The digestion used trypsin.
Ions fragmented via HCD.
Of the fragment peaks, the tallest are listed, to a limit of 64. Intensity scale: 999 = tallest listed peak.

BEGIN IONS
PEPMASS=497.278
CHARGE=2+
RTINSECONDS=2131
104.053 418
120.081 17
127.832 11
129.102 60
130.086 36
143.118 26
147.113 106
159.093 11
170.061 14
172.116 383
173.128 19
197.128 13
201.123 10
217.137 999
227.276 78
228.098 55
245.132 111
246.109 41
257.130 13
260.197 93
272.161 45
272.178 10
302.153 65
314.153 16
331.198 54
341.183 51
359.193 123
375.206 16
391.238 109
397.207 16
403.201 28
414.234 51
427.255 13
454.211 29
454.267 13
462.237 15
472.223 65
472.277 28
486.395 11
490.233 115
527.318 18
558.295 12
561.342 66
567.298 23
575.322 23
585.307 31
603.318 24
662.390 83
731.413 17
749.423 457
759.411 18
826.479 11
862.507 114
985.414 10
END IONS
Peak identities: 217.137 a2; 749.423 y7; 104.053 Imm-M; 359.193 internal LSTG; 490.233 b5; 862.507 y8; 245.132 b2; 391.238 y3; 147.113 y1; 260.197 y2; 662.390 y6; 561.342 y5; 302.153 internal GLM; 472.223 b5-H2O; 129.102 y1-H2O; 228.098 internal STG-H2O; 272.161 internal TGL; 246.109 internal STG; 130.086 y1-NH3; 585.307 b6-H2O; 403.201 internal TGLM; 603.318 b6; 575.322 a6; 173.128 internal LS-CO; 731.413 y7-H2O; 314.153 b3-H2O; 462.237 a5; 201.123 internal LS
Plausible peptides:
#1 MLSTGLMIK, 0.99
Formula: C43H80N10O12S2 | Cleavages seen: 8 of 8 | Observed mass: 992.541 Da | Cleavage: one end was not made by the enzyme